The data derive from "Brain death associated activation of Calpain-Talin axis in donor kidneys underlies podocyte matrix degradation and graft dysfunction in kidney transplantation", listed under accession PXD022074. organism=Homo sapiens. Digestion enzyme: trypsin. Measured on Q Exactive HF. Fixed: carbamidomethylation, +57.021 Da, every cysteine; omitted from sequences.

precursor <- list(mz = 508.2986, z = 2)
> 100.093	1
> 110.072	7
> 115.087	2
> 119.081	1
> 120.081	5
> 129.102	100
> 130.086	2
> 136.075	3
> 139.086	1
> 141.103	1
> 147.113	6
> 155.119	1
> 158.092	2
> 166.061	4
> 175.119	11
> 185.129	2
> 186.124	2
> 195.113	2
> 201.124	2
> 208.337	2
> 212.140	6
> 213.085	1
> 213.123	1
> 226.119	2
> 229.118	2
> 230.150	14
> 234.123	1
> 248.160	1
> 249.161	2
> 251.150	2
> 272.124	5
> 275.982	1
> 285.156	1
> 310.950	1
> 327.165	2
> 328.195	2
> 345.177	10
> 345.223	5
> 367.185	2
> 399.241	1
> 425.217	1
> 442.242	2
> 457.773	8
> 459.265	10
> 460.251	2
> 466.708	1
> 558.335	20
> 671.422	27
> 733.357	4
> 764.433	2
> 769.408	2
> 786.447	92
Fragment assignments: 175.119 -> y1, 345.223 -> y3, 459.265 -> y4, 558.335 -> y5, 671.422 -> y6, 786.447 -> y7, 457.773 -> y8^2+, 230.150 -> b2, 345.177 -> b3, 158.092 -> y1-NH3, 328.195 -> y3-NH3, 442.242 -> y4-NH3, 212.140 -> b2-H2O, 213.123 -> b2-NH3, 327.165 -> b3-H2O, 201.124 -> internal DI-CO, 229.118 -> internal DI, 285.156 -> internal NGL
Peptide: TKDIVNGLR
Confidence: firm
Alternatives: none found
PTMs: none; Calculated mass: 1014.5822 Da; Precursor mass error: +0.4 ppm; Intensity explained: 55%; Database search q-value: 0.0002; Protein match: F-actin-capping protein subunit beta (CAPZB, P47756); Species: Homo sapiens; Neutral mass: 1014.583 Da